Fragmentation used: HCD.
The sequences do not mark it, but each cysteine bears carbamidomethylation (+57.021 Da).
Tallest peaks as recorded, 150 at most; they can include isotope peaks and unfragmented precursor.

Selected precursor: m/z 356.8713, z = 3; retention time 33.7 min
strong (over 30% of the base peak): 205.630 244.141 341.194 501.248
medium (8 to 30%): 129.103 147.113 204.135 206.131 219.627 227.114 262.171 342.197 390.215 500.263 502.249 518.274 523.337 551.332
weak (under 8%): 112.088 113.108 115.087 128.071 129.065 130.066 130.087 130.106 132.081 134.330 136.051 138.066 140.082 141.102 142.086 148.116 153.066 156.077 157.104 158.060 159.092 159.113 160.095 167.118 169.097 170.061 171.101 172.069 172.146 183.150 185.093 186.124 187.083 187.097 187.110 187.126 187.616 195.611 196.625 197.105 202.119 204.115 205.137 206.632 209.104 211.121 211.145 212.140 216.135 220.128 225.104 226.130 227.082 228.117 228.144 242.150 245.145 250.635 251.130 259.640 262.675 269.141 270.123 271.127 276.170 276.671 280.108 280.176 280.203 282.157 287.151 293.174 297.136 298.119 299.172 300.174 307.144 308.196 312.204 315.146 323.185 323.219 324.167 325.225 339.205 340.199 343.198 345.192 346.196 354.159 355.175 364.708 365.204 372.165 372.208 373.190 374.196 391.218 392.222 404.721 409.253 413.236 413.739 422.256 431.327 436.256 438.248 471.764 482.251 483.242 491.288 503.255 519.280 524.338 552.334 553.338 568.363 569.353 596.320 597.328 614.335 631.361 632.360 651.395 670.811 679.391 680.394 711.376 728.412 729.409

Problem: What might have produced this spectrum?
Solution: SRPPLQWGK 0.99

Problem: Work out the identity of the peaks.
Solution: [(112.088, "immonium R-NH3"), (129.103, "y1-H2O"), (130.087, "y1-NH3"), (130.106, "y1-H2O isotope"), (147.113, "y1"), (148.116, "y1 isotope"), (159.092, "immonium W"), (160.095, "immonium W isotope"), (171.101, "b3++"), (183.150, "internal-PL-CO"), (186.124, "y2-H2O"), (187.097, "y3-NH3++"), (187.110, "y2-NH3"), (195.611, "y3++"), (204.135, "y2"), (205.137, "y2 isotope"), (211.145, "internal-PL"), (219.627, "b4++"), (220.128, "b4++ isotope"), (226.130, "b2-H2O"), (227.114, "b2-NH3"), (228.117, "b2-NH3 isotope"), (242.150, "internal-LQ"), (244.141, "b2"), (245.145, "b2 isotope"), (251.130, "y4-NH3++"), (259.640, "y4++"), (276.170, "b5++"), (276.671, "b5++ isotope"), (287.151, "internal-QW-CO"), (308.196, "internal-PPL"), (315.146, "internal-QW"), (323.185, "b3-H2O"), (324.167, "b3-NH3"), (339.205, "internal-PLQ"), (340.199, "b6++"), (341.194, "b3"), (342.197, "b3 isotope"), (343.198, "b3 2nd isotope"), (364.708, "y6++"), (372.165, "internal-QWG"), (373.190, "y3-NH3"), (374.196, "y3-NH3 isotope"), (390.215, "y3"), (391.218, "y3 isotope"), (392.222, "y3 2nd isotope"), (404.721, "y7-NH3++"), (413.236, "y7++"), (413.739, "y7++ isotope"), (436.256, "internal-PPLQ"), (438.248, "b4"), (491.288, "y8++"), (500.263, "y4-H2O"), (501.248, "y4-NH3"), (502.249, "y4-NH3 isotope"), (503.255, "y4-NH3 2nd isotope"), (518.274, "y4"), (519.280, "y4 isotope"), (523.337, "a5"), (524.338, "a5 isotope"), (551.332, "b5"), (552.334, "b5 isotope"), (553.338, "b5 2nd isotope"), (614.335, "y5-NH3"), (631.361, "y5"), (632.360, "y5 isotope"), (651.395, "a6"), (679.391, "b6"), (680.394, "b6 isotope"), (728.412, "y6")]

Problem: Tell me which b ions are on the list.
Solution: b2, b3, b4, b5 and b6.

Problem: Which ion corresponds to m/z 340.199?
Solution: m/z 340.199, ion b6++, the first 6 residues (SRPPLQ), charge 2+.

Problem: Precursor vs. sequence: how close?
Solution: Theoretical m/z = 356.8698, thus error = +4.2 ppm.